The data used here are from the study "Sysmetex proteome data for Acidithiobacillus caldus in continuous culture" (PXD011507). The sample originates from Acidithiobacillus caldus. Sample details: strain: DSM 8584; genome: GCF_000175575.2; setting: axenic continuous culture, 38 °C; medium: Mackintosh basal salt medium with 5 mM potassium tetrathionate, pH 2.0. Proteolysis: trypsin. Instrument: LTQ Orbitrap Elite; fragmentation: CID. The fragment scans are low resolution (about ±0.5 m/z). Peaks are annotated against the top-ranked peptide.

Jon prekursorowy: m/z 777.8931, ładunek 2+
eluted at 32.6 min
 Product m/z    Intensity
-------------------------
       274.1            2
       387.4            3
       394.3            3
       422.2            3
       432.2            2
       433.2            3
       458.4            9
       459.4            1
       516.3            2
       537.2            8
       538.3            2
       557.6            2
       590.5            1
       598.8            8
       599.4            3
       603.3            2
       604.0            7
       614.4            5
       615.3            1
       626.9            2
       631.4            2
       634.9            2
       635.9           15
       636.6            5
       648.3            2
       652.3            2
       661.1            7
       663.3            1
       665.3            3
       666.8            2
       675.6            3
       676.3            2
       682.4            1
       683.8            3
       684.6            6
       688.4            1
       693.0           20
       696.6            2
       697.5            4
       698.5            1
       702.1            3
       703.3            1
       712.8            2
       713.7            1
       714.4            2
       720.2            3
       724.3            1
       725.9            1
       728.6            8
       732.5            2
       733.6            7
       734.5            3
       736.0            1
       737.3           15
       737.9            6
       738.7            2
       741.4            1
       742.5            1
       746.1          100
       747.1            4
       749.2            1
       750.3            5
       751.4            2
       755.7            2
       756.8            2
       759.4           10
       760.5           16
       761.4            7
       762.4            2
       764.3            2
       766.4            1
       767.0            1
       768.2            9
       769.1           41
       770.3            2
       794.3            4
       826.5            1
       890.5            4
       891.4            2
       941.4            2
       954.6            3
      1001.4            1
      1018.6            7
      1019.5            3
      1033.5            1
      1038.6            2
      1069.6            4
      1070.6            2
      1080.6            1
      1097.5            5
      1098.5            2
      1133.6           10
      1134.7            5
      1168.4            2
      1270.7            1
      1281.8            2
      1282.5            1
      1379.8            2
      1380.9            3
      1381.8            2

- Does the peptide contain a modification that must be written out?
  Yes. To be listed: oxidation on M8.

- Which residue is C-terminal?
  R (arginine).

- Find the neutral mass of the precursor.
  It is 1553.772 Da, since (m/z − 1.00728) × 2 gives that value.

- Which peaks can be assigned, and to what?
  {"387.4": "y3 +IVR", "458.4": "y4 +A", "614.4": "y6 +GV", "890.5": "y8 +EM[Oxidation]", "1018.6": "y9 +Q", "1133.6": "y10 +D", "635.9": "y11++ +H", "693.0": "y12++ +N", "728.6": "y13++ +A", "422.2": "b4", "537.2": "b5 +D", "665.3": "b6 +Q", "794.3": "b7 +E", "941.4": "b8 +M[Oxidation]", "1097.5": "b10 +GV", "394.3": "a4", "1069.6": "a10", "769.1": "precursor-H2O++", "459.4": "y4 13C", "538.3": "b5 13C", "615.3": "y6 13C", "891.4": "y8 13C", "1019.5": "y9 13C", "1098.5": "b10 13C", "1134.7": "y10 13C"}

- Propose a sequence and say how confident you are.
  VANHDQEM[Oxidation]GVAIVR (prob. 0.99)

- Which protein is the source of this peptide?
  Chaperonin GroEL (groEL, A0A1E7YW66), residues 431 to 444.

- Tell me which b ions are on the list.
  b4, b5, b6, b7, b8 and b10.

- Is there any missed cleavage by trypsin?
  Zero.

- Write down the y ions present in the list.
  y3, y4, y6, y8, y9, y10, y11, y12 and y13.